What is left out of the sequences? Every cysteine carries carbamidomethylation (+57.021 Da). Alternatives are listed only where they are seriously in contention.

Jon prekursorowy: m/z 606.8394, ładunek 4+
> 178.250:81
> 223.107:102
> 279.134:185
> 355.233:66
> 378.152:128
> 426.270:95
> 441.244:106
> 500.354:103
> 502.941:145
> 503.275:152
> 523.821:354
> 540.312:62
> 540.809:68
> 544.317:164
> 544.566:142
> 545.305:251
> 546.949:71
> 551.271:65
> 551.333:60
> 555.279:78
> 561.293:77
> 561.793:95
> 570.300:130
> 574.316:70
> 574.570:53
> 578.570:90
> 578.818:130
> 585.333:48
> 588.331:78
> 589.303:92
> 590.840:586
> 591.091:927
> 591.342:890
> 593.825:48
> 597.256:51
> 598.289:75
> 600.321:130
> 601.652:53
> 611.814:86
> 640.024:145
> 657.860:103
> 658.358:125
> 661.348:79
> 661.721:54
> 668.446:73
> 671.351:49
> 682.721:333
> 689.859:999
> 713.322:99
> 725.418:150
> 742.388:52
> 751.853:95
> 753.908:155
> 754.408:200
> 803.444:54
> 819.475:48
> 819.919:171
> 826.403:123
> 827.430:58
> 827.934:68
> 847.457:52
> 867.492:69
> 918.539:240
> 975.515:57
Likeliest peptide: SYKKVAAAVKGVLSAM(+15.99)GRRSSEL
Estimated probability: 0.90
Chemical formula: C104H182N32O32S; Mass error: -1.4 ppm; Intensity explained: 63%; Bond coverage: 8 of 22; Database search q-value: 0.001; Protein's organism: Chlamydomonas reinhardtii; Order taken from the database: S1-Y2, V5-A8, L13-L23
Ion assignments: a2 223.11; y14 3+ 502.94; y14 3+ iso1 503.28; b10 2+ 523.82; y21 4+ 544.32; y21 4+ iso1 544.57; precursor-CH4SO 4+ 590.84; precursor-CH4SO 4+ iso1 591.09; precursor-CH4SO 4+ iso2 591.34; y11 2+ 611.81; y19 3+ 640.02; y13-CH4SO 2+ 657.86; y13-CH4SO 2+ iso1 658.36; y12 2+ 661.35; y20 3+ 682.72; y13 2+ 689.86; y21 3+ 725.42; y14 2+ 753.91; y14 2+ iso1 754.41; y15 2+ 803.44; b8 819.48; b9 918.54

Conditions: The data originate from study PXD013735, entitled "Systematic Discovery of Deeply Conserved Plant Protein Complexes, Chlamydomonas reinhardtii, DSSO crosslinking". The sample was taken from Chlamydomonas reinhardtii. Sample details: run type: fraction series; strain: UTEX 90; material: whole-cell native extract; treatment: DSSO crosslinking (0.5 mM, 1 hour); extract: size exclusion chromatography fraction of native extract; fraction: SEC fraction 15. Protein digestion was performed with chymotrypsin. Instrument used: Orbitrap Fusion Lumos. Fragmentation used: CID.